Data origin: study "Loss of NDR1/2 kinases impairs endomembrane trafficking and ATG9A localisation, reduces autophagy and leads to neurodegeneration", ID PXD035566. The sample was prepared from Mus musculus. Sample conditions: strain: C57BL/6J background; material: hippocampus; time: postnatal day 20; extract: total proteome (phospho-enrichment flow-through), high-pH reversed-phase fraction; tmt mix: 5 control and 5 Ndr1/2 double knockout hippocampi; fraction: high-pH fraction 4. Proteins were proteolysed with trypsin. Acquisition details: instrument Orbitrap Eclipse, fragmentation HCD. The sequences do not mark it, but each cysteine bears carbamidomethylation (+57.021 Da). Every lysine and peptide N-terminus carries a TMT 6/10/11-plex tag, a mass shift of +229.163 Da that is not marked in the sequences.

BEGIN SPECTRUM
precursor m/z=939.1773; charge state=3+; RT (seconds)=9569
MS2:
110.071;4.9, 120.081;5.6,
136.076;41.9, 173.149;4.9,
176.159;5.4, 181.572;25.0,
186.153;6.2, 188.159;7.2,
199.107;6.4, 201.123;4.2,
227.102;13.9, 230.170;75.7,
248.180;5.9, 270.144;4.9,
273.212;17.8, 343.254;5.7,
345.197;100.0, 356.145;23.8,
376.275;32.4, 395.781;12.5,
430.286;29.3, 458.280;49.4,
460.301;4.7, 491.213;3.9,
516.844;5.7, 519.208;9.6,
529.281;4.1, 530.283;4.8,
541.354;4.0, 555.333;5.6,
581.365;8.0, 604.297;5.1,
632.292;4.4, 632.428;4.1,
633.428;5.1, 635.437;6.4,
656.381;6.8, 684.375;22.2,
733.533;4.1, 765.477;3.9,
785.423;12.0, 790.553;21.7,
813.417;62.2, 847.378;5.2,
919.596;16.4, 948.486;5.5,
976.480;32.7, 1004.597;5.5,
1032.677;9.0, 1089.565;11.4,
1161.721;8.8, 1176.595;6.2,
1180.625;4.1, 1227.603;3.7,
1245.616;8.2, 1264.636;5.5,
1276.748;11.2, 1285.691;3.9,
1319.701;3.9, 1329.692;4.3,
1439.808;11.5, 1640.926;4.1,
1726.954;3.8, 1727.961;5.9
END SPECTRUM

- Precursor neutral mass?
  A neutral mass of 2814.510 Da follows from (m/z − 1.00728) × 3.

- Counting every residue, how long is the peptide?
  Length: 18 residues.

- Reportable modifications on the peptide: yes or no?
  No reportable modification.

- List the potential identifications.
  DLPEEYLSSIYDEIEGKK
Reliability: near certain

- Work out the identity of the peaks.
  345.197 is b1, 230.170 is tag ion, 813.417 is b5, 458.280 is b2, 136.076 is imm(Y), 976.480 is b6, 376.275 is y1, 430.286 is a2, 356.145 is internal-PEE, 684.375 is b4, 790.553 is y3, 919.596 is y4, 227.102 is internal-PE, 395.781 is y3^2, 785.423 is a5, 1439.808 is y8, 1089.565 is b7, 1276.748 is y7, 519.208 is internal-PEEY, 1032.677 is y5, 1161.721 is y6, 1245.616 is b9-18, 581.365 is y6^2, 656.381 is a4, 199.107 is internal-PE-28, 1176.595 is b8, 1727.961 is y11 13C, 516.844 is y5^2, 555.333 is b3, 948.486 is a6, 460.301 is y4^2, 632.292 is internal-PEEYL, 201.123 is internal-LS, 733.533 is y2, 1726.954 is y11

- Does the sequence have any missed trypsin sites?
  Cleavage was missed after K17, for a total of 1.